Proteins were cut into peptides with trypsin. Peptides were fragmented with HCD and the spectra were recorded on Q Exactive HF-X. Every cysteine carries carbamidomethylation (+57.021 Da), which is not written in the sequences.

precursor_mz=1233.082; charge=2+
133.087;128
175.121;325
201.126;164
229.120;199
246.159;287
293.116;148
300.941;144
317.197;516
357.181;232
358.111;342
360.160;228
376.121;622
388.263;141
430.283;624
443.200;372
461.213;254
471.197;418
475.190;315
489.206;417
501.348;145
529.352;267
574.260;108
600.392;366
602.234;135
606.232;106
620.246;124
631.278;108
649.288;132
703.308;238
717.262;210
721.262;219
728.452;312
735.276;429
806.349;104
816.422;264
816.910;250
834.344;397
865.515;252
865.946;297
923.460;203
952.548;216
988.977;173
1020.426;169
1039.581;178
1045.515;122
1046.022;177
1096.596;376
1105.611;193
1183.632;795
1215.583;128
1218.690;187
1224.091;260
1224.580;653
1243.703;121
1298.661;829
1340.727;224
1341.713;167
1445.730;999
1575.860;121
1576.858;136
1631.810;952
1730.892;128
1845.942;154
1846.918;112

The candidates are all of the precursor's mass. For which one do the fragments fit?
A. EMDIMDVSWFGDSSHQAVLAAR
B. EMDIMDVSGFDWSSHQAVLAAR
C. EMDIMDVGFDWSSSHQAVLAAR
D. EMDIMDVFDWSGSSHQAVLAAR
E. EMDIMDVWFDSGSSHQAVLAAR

Option E, EMDIMDVWFDSGSSHQAVLAAR.

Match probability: 0.99
What each peak is:
175.121 y1
201.126 int. DI-CO
229.120 int. DI
246.159 y2
317.197 y3
358.111 b3-H2O
376.121 b3
430.283 y4
461.213 a4
471.197 b4-H2O
475.190 int. DIMD
489.206 b4
529.352 y5
600.392 y6
602.234 b5-H2O
620.246 b5
717.262 b6-H2O
728.452 y7
735.276 b6
806.349 a7
816.422 y15 2+
834.344 b7
865.515 y8
865.946 y16 2+
923.460 y17 2+
952.548 y9
988.977 y18 2+
1020.426 b8
1039.581 y10
1045.515 y19 2+
1046.022 y19 2+ isotope
1096.596 y11
1183.632 y12
1224.091 precursor-H2O 2+
1224.580 precursor-NH3 2+
1298.661 y13
1445.730 y14
1631.810 y15
1730.892 y16